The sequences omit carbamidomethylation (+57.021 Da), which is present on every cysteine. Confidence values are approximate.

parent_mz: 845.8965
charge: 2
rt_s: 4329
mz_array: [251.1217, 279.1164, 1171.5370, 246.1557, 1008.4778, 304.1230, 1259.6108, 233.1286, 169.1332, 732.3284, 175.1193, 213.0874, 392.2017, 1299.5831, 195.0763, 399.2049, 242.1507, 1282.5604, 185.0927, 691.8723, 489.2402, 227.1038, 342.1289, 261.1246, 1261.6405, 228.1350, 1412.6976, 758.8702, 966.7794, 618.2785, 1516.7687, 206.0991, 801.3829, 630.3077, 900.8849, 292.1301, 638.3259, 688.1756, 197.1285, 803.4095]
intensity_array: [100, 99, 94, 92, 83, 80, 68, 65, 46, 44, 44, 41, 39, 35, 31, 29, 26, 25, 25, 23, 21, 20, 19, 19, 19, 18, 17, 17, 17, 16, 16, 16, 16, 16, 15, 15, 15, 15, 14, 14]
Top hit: MFLQYYLNEQGER, near certain, 99%
Mods: none
Theoretical neutral mass: 1689.7821 Da
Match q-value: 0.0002
Source protein: H/ACA ribonucleoprotein complex subunit 3 (NOP10, Q3ZBF2)
Species: Bos taurus
Precursor neutral mass: 1689.778 Da
Identified fragments: 175.1193 [y1] | 228.1350 [internal LN] | 242.1507 [internal LQ] | 251.1217 [a2] | 279.1164 [b2] | 292.1301 [internal QY] | 392.2017 [b3] | 489.2402 [y4] | 618.2785 [y5] | 732.3284 [y6] | 1008.4778 [y8] | 1171.5370 [y9] | 1282.5604 [y10-NH3] | 1299.5831 [y10] | 1412.6976 [y11]

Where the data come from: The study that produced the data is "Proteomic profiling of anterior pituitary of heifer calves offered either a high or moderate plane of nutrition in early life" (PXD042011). organism=Bos taurus. Recorded for this sample: material: anterior pituitary; time: 21 weeks of age. For digestion, trypsin was used. The fragmentation method was HCD, and the measurements were made on Q Exactive HF.